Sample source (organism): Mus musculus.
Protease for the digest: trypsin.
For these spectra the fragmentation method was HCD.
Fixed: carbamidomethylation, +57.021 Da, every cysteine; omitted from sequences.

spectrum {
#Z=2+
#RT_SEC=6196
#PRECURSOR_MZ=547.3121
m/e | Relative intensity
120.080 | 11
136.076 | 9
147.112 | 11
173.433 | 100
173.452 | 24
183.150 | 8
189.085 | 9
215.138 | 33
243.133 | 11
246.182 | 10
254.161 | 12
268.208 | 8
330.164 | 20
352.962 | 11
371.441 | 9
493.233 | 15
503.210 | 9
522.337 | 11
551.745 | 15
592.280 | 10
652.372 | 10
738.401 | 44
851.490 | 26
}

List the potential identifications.
ELLSELYVK [near certain]

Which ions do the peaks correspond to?
mz,ion
136.08,immonium Y
147.11,y1
215.14,a2
243.13,b2
246.18,y2
330.16,internal-LSE
522.34,y4
738.40,y6
851.49,y7